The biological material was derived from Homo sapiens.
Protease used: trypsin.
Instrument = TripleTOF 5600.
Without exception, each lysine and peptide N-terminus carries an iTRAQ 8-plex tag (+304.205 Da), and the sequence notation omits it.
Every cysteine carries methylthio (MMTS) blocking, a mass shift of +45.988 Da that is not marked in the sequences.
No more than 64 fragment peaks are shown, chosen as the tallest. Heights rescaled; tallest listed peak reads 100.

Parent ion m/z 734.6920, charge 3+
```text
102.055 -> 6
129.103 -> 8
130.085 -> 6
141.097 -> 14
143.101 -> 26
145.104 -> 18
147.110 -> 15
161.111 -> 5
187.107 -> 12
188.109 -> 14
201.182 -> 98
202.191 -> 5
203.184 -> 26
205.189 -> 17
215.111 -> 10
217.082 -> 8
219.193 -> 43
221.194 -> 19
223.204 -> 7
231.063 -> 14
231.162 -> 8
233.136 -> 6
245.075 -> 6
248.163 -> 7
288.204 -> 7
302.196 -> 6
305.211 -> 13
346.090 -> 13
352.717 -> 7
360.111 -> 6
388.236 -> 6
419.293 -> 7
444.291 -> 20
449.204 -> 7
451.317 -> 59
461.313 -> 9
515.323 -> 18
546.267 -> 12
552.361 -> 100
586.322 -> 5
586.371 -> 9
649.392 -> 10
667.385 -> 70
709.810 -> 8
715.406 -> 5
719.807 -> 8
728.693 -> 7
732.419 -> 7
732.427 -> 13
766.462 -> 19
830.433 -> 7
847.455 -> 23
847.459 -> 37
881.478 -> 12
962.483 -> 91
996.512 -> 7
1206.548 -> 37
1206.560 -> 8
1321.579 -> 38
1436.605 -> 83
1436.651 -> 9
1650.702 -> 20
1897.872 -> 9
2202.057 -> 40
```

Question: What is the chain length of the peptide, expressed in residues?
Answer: The peptide is 14 residues long.

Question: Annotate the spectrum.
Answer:
m/z 451.317: y1
m/z 552.361: y2
m/z 667.385: y3
m/z 766.462: y4
m/z 881.478: y5
m/z 996.512: y6
m/z 461.313: b1
m/z 231.162: b1^2
m/z 302.196: b3^2
m/z 732.427: b4
m/z 847.459: b5
m/z 962.483: b6
m/z 546.267: b7^2
m/z 1206.560: b8
m/z 1321.579: b9
m/z 1436.605: b10
m/z 1650.702: b12
m/z 649.392: y3-H2O
m/z 515.323: b2-NH3
m/z 586.371: b3-NH3
m/z 715.406: b4-NH3
m/z 830.433: b5-NH3
m/z 709.810: b10-H2O^2
m/z 728.693: precursor-H2O^3
m/z 2202.057: precursor
m/z 217.082: internal DT
m/z 231.063: internal DD
m/z 245.075: internal ED
m/z 346.090: internal DDD
m/z 102.055: Imm-E
m/z 305.211: intact tag

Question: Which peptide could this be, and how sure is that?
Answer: RAAEDDEDDDVDTK (prob. 99%)

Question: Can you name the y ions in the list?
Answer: y1, y2, y3, y4, y5 and y6.